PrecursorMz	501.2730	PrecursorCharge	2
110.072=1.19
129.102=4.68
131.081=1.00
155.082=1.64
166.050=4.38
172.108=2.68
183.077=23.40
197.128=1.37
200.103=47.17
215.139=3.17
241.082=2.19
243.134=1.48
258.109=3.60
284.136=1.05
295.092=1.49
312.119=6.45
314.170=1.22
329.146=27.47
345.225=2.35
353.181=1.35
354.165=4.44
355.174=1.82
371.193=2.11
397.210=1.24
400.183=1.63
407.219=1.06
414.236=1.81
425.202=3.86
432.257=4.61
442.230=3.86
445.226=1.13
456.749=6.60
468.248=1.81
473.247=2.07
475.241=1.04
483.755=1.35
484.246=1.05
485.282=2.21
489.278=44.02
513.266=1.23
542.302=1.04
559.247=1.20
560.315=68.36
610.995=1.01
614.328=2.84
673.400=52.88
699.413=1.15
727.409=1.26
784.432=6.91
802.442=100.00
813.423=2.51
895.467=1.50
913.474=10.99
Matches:
1. AQELAGSRIG - 0.99
Modifications: none
Elemental formula: C41H72N14O15
Calculated mass: 1000.5302 Da
Matched intensity: 90%
Cleavages seen: 7 of 9
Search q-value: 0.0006
Protein match: Hydroxymethylglutaryl-CoA synthase, mitochondrial (HMGCS2, P54868)
Taxon: Homo sapiens
Residues the ladder does not order: A1-Q2, I9-G10
Fragment matches:
- 172.108: a2
- 183.077: b2-NH3
- 200.103: b2
- 215.139: internal-EL-CO
- 243.134: internal-EL
- 258.109: internal-QE
- 312.119: b3-NH3
- 314.170: internal-ELA
- 329.146: b3
- 345.225: y3
- 353.181: internal-QEL-H2O
- 371.193: internal-QEL
- 414.236: a4
- 425.202: b4-NH3
- 432.257: y4
- 442.230: b4
- 456.749: y9-H2O²⁺
- 489.278: y5
- 513.266: b5
- 542.302: y6-H2O
- 560.315: y6
- 673.400: y7
- 784.432: y8-H2O
- 802.442: y8
- 813.423: b8
- 913.474: y9-NH3

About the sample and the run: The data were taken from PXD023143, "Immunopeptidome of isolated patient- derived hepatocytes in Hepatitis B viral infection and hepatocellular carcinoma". The sample is from Homo sapiens. Sample conditions: extract: HLA-I bound peptides (immunoprecipitation). Sample preparation did not include digestion with a protease. Fragment spectra were generated by HCD and measured on Orbitrap Fusion Lumos.